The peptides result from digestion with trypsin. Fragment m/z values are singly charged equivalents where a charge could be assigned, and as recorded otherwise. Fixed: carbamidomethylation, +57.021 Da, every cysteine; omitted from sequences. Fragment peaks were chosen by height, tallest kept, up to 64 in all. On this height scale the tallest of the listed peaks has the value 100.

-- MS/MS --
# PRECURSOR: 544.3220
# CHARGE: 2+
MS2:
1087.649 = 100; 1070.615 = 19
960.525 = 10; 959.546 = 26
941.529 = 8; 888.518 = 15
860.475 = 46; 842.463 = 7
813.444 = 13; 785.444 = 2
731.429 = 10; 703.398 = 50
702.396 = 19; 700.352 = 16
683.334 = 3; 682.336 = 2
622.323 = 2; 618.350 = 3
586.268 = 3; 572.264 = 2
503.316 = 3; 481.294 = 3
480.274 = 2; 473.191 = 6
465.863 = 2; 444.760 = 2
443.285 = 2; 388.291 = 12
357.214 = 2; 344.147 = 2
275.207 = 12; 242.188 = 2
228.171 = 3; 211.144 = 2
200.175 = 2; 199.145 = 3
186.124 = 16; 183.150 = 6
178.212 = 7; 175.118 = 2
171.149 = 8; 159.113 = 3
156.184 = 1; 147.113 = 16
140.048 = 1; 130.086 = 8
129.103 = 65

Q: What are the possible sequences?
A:
- KVELDDIKK	99%

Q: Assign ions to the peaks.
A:
y1: 147.113
y2: 275.207
y3: 388.291
y4: 503.316
y5: 618.350
y6: 731.429
y7: 860.475
y8: 959.546
y8(2+): 480.274
b2: 228.171
b3: 357.214
b6: 700.352
b7: 813.444
b8: 941.529
y1-H2O: 129.103
y1-NH3: 130.086
y7-H2O: 842.463
b2-NH3: 211.144
b6-H2O: 682.336
b6-NH3: 683.334
a2: 200.175
a7: 785.444
int. LDD: 344.147
int. ELDD: 473.191

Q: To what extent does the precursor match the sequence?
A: Compared with the calculated m/z (544.3215), the error amounts to +0.9 ppm.

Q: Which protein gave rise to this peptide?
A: Tubulin polymerization-promoting protein homolog (LOC113501280, A0A7E5WCP9, Trichoplusia ni), residues 119 to 127.

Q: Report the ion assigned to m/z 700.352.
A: The ion at m/z 700.352 is b6, corresponding to the first 6 residues (KVELDD), charge 1+.